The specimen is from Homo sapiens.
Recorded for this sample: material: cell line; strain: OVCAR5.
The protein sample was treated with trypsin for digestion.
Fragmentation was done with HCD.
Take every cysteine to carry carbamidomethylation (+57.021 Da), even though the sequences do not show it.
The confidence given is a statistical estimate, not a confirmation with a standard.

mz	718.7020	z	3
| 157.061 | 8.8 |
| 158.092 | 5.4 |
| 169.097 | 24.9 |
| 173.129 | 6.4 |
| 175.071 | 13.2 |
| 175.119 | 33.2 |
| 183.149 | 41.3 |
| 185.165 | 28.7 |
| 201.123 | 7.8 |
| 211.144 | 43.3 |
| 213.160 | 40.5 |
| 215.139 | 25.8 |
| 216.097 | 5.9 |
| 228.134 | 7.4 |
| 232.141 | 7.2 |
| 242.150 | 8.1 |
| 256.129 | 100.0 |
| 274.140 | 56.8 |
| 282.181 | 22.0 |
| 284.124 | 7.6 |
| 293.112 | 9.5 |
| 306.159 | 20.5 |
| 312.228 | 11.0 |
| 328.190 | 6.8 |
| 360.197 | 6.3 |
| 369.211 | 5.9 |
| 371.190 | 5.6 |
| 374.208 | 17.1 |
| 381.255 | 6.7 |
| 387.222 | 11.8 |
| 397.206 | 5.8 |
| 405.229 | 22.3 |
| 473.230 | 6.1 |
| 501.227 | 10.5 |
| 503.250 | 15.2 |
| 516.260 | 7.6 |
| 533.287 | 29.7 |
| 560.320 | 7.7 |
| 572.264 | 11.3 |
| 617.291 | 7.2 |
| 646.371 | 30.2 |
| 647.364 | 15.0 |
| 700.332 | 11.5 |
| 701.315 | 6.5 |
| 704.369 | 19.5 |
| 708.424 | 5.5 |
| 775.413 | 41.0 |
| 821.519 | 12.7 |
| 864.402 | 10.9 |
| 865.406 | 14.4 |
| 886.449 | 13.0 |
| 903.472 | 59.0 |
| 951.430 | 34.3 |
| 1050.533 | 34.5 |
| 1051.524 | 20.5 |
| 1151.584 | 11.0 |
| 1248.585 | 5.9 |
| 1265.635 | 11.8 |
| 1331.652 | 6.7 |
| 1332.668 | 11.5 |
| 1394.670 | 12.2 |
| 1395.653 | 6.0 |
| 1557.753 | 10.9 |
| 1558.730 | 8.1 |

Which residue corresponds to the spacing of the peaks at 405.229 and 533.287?
Observed difference: 128.058. Matching residue: glutamine (Q). Residue mass: 128.059.

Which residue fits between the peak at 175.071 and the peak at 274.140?
The distance between the peaks is 99.069, which fits the residue mass of valine (V), 99.068.

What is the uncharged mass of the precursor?
With 1.00728 as the proton mass, (m/z − 1.00728) × 3 = 2153.084 Da.

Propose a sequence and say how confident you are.
SSVLPLYENTFQELQVMR (near certain)

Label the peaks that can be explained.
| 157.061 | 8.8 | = b2-H2O
| 158.092 | 5.4 | = y1-NH3
| 169.097 | 24.9 | = ?
| 173.129 | 6.4 | = ?
| 175.071 | 13.2 | = b2
| 175.119 | 33.2 | = y1
| 183.149 | 41.3 | = LP-CO internal
| 185.165 | 28.7 | = VL-CO internal
| 201.123 | 7.8 | = ?
| 211.144 | 43.3 | = LP internal
| 213.160 | 40.5 | = VL internal
| 215.139 | 25.8 | = ?
| 216.097 | 5.9 | = NT internal
| 228.134 | 7.4 | = QV internal
| 232.141 | 7.2 | = ?
| 242.150 | 8.1 | = LQ internal
| 256.129 | 100.0 | = b3-H2O
| 274.140 | 56.8 | = b3
| 282.181 | 22.0 | = ?
| 284.124 | 7.6 | = ?
| 293.112 | 9.5 | = YE internal
| 306.159 | 20.5 | = y2
| 312.228 | 11.0 | = ?
| 328.190 | 6.8 | = ?
| 360.197 | 6.3 | = ?
| 369.211 | 5.9 | = b4-H2O
| 371.190 | 5.6 | = QEL internal
| 374.208 | 17.1 | = PLY internal
| 381.255 | 6.7 | = ?
| 387.222 | 11.8 | = b4
| 397.206 | 5.8 | = ?
| 405.229 | 22.3 | = y3
| 473.230 | 6.1 | = ?
| 501.227 | 10.5 | = ?
| 503.250 | 15.2 | = PLYE internal
| 516.260 | 7.6 | = y4-NH3
| 533.287 | 29.7 | = y4
| 560.320 | 7.7 | = ?
| 572.264 | 11.3 | = ?
| 617.291 | 7.2 | = PLYEN internal
| 646.371 | 30.2 | = y5
| 647.364 | 15.0 | = ?
| 700.332 | 11.5 | = ?
| 701.315 | 6.5 | = ?
| 704.369 | 19.5 | = ?
| 708.424 | 5.5 | = ?
| 775.413 | 41.0 | = y6
| 821.519 | 12.7 | = ?
| 864.402 | 10.9 | = ?
| 865.406 | 14.4 | = ?
| 886.449 | 13.0 | = y7-NH3
| 903.472 | 59.0 | = y7
| 951.430 | 34.3 | = ?
| 1050.533 | 34.5 | = y8
| 1051.524 | 20.5 | = ?
| 1151.584 | 11.0 | = y9
| 1248.585 | 5.9 | = ?
| 1265.635 | 11.8 | = y10
| 1331.652 | 6.7 | = ?
| 1332.668 | 11.5 | = ?
| 1394.670 | 12.2 | = y11
| 1395.653 | 6.0 | = ?
| 1557.753 | 10.9 | = ?
| 1558.730 | 8.1 | = ?

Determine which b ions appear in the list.
b2, b3 and b4.

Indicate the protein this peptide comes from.
Protein ITPRID2 (ITPRID2, P28290), residues 948 to 965.

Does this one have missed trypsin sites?
The peptide contains none.

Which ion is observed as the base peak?
The peak at m/z 256.129 belongs to b3-H2O, i.e. the first 3 residues (SSV), charge 1+ after loss of water.